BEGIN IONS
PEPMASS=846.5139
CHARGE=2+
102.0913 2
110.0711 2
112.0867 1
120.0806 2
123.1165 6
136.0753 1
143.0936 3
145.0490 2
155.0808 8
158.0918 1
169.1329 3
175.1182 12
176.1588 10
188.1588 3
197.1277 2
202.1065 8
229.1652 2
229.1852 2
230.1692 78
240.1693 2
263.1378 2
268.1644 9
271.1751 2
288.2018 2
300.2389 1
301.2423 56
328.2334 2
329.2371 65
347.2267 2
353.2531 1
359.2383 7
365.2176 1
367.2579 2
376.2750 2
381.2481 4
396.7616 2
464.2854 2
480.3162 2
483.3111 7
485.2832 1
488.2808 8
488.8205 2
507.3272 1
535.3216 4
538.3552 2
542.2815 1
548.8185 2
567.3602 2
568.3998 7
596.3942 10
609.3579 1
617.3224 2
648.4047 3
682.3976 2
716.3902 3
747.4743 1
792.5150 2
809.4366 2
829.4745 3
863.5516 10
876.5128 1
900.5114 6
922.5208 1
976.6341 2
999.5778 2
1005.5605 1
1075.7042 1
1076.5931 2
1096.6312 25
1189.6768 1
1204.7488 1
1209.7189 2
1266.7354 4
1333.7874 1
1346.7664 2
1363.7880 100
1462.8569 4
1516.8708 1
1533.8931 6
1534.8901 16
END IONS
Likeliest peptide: [+229.1629]-VPGLPVAIVEEAIR (prob. 0.99)
Mass error: -3.1 ppm
Explained intensity: 81%
Backbone bonds with an ion: 13 of 13
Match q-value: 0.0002
Species: Nematostella vectensis
Measured neutral mass: 1691.013 Da
Peak assignments: 112.0867 is R-NH3 immonium, 155.0808 is internal PG, 158.0918 is y1-NH3, 169.1329 is internal PV-CO, 175.1182 is y1, 197.1277 is internal PV, 230.1692 is cleaved tag, 268.1644 is internal PGL, 271.1751 is y2-NH3, 288.2018 is y2, 301.2423 is a1, 329.2371 is b1, 359.2383 is y3, 365.2176 is internal PGLP, 381.2481 is internal LPVA, 464.2854 is internal PGLPV, 480.3162 is internal PVAIV, 483.3111 is b3, 488.2808 is y4, 535.3216 is internal PGLPVA, 548.8185 is y10++, 568.3998 is a4, 596.3942 is b4, 609.3579 is internal PVAIVE, 617.3224 is y5, 682.3976 is y13++, 716.3902 is y6, 792.5150 is b6, 829.4745 is y7, 863.5516 is b7, 900.5114 is y8, 976.6341 is b8, 999.5778 is y9, 1075.7042 is b9, 1096.6312 is y10, 1204.7488 is b10, 1209.7189 is y11, 1266.7354 is y12, 1333.7874 is b11, 1346.7664 is y13-NH3, 1363.7880 is y13

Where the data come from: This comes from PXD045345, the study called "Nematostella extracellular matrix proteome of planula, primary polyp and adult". The origin of the sample is Nematostella vectensis. Sample details: material: decellularized mesoglea (extracellular matrix). The sample was digested using trypsin. The experiment used Q Exactive as its mass spectrometer.